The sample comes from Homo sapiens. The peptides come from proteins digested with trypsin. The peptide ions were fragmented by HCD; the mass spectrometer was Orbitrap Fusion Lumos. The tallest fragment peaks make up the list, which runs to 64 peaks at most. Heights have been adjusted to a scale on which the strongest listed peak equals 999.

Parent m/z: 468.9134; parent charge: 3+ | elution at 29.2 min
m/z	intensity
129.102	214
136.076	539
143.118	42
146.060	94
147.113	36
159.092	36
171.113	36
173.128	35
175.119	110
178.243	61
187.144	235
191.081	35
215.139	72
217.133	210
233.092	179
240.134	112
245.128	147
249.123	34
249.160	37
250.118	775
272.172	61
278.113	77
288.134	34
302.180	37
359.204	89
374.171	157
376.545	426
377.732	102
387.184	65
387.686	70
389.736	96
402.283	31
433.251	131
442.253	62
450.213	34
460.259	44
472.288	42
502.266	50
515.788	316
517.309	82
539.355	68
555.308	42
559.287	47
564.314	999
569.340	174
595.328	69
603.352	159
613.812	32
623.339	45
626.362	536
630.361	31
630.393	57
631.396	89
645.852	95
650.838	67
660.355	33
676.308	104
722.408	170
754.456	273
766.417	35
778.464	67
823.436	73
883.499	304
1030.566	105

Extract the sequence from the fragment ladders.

From precursor m/z 468.9134 and charge 3+, the neutral mass comes to 1403.718 Da.

Series: y; read from: C-terminus; start: water plus a proton (19.018):
y1 175.119: +156.101 = R
y2 272.172: +97.053 = P
y3 359.204: +87.032 = S
y4 472.288: +113.084 = L/I
y5 569.340: +97.052 = P
y6 626.362: +57.022 = G
y7 754.456: +128.094 = K
y8 883.499: +129.043 = E
y9 1030.566: +147.067 = F
Interval from the last y ion to the full peptide (MH+): 374.16 = a gap, not read here

The steps fix (374.16 Da)FEKGPLSPR, where a mass stands for residues that they leave open. Read L as L or I.

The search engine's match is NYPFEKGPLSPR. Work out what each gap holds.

The gap of 374.16 is NYP, calculated 374.159.
Total: 1403.720 Da calculated, 1403.718 Da from the precursor.

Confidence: 0.99
Peak identities:
136.076	imm(Y)
175.119	y1
217.133	int(PF-CO)
245.128	int(PF)
250.118	a2
272.172	y2
278.113	b2
359.204	y3
374.171	int(PFE)
376.545	y10+++
377.732	y7++
433.251	y8-H2O++
442.253	y8++
472.288	y4
502.266	int(PFEK)
515.788	y9++
555.308	y10-H2O++
559.287	int(PFEKG)
564.314	y10++
569.340	y5
626.362	y6
645.852	y11++
754.456	y7
883.499	y8
1030.566	y9